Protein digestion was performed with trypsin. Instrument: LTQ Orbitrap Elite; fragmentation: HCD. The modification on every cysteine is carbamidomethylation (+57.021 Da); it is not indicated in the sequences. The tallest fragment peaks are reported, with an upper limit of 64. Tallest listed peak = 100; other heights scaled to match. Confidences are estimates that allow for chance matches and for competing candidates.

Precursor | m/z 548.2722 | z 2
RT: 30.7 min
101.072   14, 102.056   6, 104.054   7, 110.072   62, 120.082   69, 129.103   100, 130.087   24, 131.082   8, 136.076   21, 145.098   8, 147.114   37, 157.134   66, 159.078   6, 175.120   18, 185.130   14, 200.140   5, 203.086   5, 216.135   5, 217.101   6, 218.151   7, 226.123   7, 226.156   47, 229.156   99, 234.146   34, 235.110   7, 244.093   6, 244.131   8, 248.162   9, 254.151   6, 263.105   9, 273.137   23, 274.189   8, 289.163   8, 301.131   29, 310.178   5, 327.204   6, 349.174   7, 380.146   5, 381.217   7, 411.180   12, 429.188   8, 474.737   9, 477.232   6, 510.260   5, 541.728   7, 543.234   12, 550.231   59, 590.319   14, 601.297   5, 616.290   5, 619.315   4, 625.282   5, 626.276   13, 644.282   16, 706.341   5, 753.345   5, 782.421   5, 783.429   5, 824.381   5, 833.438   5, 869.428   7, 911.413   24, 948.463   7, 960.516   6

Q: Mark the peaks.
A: y1 +K = 147.114 | y2 +S = 234.146 | y3 +D = 349.174 | y4 +Q = 477.232 | y5 +L = 590.319 | y7 +DK = 833.438 | y8 +D = 948.463 | y8^2 = 474.737 | b2 +FD = 263.105 | b5 +DKL = 619.315 | y1-H2O = 129.103 | y1-NH3 = 130.087 | y2-H2O = 216.135 | b5-H2O = 601.297 | a2 = 235.110 | Imm-Q = 101.072 | Imm-F = 120.082

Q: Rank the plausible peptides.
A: FDDKLQDSK (99%)

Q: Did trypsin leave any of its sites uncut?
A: missed=1; after K4.